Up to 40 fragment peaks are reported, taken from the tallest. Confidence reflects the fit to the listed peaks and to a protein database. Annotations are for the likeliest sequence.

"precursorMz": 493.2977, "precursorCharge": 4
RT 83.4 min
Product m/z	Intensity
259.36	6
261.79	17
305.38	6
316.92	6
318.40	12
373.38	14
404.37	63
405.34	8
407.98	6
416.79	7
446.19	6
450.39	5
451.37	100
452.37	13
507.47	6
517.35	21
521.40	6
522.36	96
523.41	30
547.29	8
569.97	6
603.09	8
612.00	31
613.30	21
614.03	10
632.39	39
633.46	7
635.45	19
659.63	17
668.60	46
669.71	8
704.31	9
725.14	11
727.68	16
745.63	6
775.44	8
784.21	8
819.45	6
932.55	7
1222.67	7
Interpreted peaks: 451.37 (y1 +K[iTRAQ8plex]), 522.36 (y2 +A), 261.79 (y2^2+), 635.45 (y3 +L), 318.40 (y3^2+), 569.97 (y7^2+), 613.30 (y8^2+ +S), 727.68 (y10^2+ +DL), 784.21 (y11^2+ +L), 404.37 (b1 +[iTRAQ8plex]-V), 517.35 (b2 +L), 632.39 (b3 +D), 745.63 (b4 +L), 373.38 (b4^2+), 416.79 (b5^2+ +S), 547.29 (b7^2+ +NF), 1222.67 (b8 +E), 612.00 (b8^2+), 668.60 (b9^2+ +I), 725.14 (b10^2+ +L), 659.63 (b9-H2O^2+), 405.34 (b1 13C), 452.37 (y1 13C), 523.41 (y2 13C), 633.46 (b3 13C)
ID: [iTRAQ8plex]-VLDLSNFEILAK[iTRAQ8plex], 0.99
Chemical formula: C77[13C]14H152N20[15N]2O25 | Monoisotopic mass: 1969.1709 Da | Error: -4.7 ppm | Intensity explained: 86% | Bond coverage: 10 of 11 | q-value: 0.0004

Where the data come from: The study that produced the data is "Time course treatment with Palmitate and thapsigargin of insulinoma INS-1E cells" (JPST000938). Sample: Rattus rattus. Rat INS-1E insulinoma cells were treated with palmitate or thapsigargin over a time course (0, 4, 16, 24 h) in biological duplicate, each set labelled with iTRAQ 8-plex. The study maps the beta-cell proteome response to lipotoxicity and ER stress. Recorded for this sample: material: INS-1E insulinoma cells; strain: INS-1E. Enzyme: trypsin. Spectra were acquired by CID fragmentation; the instrument was LTQ Orbitrap Velos. Expect fragment mass errors of up to 0.5 m/z.